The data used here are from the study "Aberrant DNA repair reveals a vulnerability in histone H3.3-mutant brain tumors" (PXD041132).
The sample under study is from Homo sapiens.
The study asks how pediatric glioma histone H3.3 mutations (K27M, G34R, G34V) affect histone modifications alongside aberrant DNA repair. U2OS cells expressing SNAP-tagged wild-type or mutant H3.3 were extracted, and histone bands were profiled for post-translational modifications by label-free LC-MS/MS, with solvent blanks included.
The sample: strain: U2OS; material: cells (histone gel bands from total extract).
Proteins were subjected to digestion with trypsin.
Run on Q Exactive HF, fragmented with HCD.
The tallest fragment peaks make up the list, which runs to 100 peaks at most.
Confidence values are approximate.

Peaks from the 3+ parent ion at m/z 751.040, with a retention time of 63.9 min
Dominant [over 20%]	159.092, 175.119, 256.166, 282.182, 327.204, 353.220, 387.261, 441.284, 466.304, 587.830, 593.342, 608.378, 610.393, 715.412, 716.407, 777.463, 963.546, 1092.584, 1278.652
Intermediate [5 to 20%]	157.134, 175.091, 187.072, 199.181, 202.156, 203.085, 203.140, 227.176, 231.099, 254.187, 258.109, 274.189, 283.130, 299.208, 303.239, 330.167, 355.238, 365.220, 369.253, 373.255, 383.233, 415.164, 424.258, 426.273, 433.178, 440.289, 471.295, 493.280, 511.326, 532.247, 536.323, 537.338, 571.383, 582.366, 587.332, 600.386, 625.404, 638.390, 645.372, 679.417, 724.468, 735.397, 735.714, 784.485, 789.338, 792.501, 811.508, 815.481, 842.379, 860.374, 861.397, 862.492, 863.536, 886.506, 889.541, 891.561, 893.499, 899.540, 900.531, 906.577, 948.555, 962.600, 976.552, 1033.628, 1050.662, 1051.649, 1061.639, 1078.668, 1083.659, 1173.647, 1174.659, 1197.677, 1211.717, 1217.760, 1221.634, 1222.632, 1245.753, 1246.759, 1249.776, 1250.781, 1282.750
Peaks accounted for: 175.119 y1, 274.189 y2, 373.255 y3, 536.323 y4, 593.342 y5, 777.463 y6, 963.546 y7, 1092.584 y8, 1221.634 y9, 1278.652 y10, 203.085 b2, 433.178 b4, 532.247 b5, 789.338 b8, 860.374 b9, 415.164 b4-H2O, 842.379 b9-H2O, 175.091 a2, 258.109 int. AAD, 330.167 int. TEV, 159.092 immonium W, 1222.632 y9 13C
Candidate: MATEVAADALGEEWK(prop)GYVVR (confidence 0.90)
Modifications: propionylation on K15 | Calculated monoisotopic mass: 2250.0991 Da | Matched intensity: 30% | From protein: Small ribosomal subunit protein eS6 (RPS6, P62753) | Organism: Homo sapiens | Observed mass: 2250.098 Da